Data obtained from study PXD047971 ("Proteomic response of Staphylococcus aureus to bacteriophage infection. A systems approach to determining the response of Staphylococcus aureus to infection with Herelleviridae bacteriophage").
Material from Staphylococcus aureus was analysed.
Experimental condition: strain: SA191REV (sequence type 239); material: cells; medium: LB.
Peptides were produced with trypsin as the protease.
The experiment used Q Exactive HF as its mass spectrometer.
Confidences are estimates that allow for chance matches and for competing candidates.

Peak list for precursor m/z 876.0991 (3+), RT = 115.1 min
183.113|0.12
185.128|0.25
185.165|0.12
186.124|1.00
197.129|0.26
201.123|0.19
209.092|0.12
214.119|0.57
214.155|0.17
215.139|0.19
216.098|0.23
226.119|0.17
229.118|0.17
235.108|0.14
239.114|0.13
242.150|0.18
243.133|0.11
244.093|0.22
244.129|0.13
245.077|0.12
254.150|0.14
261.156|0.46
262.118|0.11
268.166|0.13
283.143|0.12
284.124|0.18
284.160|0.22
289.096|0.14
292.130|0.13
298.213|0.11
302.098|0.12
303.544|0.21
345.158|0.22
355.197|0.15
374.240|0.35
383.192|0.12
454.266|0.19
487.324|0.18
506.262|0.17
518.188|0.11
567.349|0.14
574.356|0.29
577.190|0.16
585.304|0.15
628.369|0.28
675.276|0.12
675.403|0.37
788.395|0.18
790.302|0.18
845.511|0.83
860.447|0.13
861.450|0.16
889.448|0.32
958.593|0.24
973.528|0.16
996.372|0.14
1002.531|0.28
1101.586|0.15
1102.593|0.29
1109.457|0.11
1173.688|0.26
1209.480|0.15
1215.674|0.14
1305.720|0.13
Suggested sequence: NVMSNEDYQQLMSQLGLTSLLNK
P(correct): 99%
Other contenders: none found
Modifications: none; Calculated mass: 2625.2778 Da; Bonds covered: 13 of 22; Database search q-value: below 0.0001; Precursor neutral mass: 2625.275 Da
Fragment ions:
a(2)	186.124
y(8)	845.511
b(2)	214.119
y(2)	261.156
y(6)	675.403
y(3)	374.240
y(5)	574.356
y(11)	1173.688
y(9)	958.593
b(3)	345.158
y(4)	487.324
b(7)	790.302
b(10)	1209.480
y(2)-17	244.129
b(6)	675.276